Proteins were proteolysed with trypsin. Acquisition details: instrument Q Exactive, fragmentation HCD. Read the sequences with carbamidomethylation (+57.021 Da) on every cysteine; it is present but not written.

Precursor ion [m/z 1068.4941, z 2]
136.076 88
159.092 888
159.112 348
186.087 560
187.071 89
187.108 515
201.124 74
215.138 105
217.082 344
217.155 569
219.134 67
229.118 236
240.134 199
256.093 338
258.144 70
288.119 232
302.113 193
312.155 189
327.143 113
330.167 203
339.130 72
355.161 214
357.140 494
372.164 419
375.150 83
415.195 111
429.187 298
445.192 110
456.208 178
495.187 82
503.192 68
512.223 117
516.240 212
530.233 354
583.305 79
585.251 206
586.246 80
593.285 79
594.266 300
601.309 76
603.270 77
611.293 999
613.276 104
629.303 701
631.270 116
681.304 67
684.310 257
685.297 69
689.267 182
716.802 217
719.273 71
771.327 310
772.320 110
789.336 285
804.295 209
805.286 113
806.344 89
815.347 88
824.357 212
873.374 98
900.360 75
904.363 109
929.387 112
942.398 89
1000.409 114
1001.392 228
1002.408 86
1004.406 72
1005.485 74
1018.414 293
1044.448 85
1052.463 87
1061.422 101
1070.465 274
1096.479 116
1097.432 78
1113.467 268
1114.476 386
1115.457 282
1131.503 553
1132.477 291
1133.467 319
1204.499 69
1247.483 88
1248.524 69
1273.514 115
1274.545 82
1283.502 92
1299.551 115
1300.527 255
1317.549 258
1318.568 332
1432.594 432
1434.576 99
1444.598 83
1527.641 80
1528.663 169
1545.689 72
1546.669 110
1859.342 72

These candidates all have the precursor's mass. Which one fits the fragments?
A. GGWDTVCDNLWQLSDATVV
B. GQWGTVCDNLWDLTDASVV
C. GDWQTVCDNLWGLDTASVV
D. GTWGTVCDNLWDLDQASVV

Pick B, GQWGTVCDNLWDLTDASVV. Number of matched b and y ions: 3 for A, 14 for B, 3 for C and 1 for D.

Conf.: 99%
Identified fragments: 217.16 y2, 1005.49 y9, 186.09 b2, 372.16 b3, 429.19 b4, 530.23 b5, 629.30 b6, 789.34 b7, 904.36 b8, 1018.41 b9, 1131.50 b10, 1317.55 b11, 1432.59 b12, 1545.69 b13, 512.22 b5-18, 611.29 b6-18, 771.33 b7-18, 772.32 b7-17, 1000.41 b9-18, 1001.39 b9-17, 1113.47 b10-18, 1114.48 b10-17, 1299.55 b11-18, 1300.53 b11-17, 1527.64 b13-18, 1528.66 b13-17, 601.31 a6, 159.11 internal-SV-28, 187.07 internal-DA, 187.11 internal-SV, 201.12 internal-TV, 215.14 internal-LT, 217.08 internal-TD, 229.12 internal-DL, 240.13 internal-GTV-18, 258.14 internal-GTV, 288.12 internal-TDA, 302.11 internal-WD, 312.16 internal-DLT-18, 330.17 internal-DLT, 375.15 internal-TDAS, 415.20 internal-LWD, 445.19 internal-DLTD, 503.19 internal-CDNL, 159.09 imm(W)